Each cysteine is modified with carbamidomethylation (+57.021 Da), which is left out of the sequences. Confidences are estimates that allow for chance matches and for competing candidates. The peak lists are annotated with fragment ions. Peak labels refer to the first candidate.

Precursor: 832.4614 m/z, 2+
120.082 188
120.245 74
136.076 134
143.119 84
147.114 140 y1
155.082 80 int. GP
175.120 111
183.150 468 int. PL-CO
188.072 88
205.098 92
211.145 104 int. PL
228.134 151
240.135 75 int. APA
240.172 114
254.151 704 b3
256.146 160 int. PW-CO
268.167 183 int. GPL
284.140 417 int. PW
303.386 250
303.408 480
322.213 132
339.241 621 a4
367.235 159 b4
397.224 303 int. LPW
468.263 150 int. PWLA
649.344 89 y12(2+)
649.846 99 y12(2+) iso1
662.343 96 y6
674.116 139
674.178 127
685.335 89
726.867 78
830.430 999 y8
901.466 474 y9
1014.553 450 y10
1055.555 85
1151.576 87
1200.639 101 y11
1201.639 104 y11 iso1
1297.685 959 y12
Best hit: VGPLPWLAPATDDAIK - confident, 99%
Monoisotopic mass: 1662.8981 Da | Precursor mass error: +6.1 ppm | Intensity explained: 73% | Taxon: Drosophila melanogaster | Order taken from the database: V1-P3, P9-A10, T11-I15

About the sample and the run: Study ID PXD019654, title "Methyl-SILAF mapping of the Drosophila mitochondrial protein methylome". The sample analysed here came from Drosophila melanogaster. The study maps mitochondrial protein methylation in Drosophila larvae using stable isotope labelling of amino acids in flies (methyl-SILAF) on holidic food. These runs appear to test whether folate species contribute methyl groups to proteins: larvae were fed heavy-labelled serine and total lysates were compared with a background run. enzyme=trypsin. The experiment used HCD for fragmentation.